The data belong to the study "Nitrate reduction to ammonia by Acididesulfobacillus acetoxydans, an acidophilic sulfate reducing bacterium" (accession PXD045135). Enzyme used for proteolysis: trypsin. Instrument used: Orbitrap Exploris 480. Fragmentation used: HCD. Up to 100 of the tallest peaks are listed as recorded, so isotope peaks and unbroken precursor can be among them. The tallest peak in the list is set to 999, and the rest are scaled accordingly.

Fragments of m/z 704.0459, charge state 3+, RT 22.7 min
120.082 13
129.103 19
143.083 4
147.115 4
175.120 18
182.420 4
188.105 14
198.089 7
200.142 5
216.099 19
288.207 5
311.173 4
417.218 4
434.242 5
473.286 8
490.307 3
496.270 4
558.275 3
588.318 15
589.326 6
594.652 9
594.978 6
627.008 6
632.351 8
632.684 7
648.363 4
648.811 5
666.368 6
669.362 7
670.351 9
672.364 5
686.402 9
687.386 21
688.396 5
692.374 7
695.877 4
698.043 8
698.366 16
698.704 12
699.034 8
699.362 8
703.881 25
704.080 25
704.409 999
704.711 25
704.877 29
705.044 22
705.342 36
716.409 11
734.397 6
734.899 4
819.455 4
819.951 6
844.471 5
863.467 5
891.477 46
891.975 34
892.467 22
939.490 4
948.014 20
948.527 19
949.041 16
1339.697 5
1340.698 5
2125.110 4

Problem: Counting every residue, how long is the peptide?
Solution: Peptide length = 20 residues.

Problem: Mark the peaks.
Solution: 175.12 [y1], 288.21 [y2], 473.29 [y4], 588.32 [y5], 716.41 [y6], 844.47 [y7], 496.27 [y8++], 1339.70 [y12], 670.35 [y12++], 734.40 [y13++], 819.46 [y15++], 891.48 [y17++], 594.65 [y17+++], 948.01 [y18++], 632.35 [y18+++], 216.10 [b2], 939.49 [y18-NH3++], 198.09 [b2-H2O], 311.17 [b3-H2O], 188.11 [a2], 698.04 [parent-H2O+++], 698.37 [parent-NH3+++], 120.08 [immonium F], 589.33 [y5 M+1], 632.68 [y18+++ M+1], 698.70 [parent-NH3+++ M+1], 699.03 [parent-NH3+++ M+2], 734.90 [y13++ M+1], 819.95 [y15++ M+1], 891.98 [y17++ M+1], 1340.70 [y12 M+1]

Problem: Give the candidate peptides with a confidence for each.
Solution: NTLGSGLKGSGFFQKDGQIR, almost certain, 99%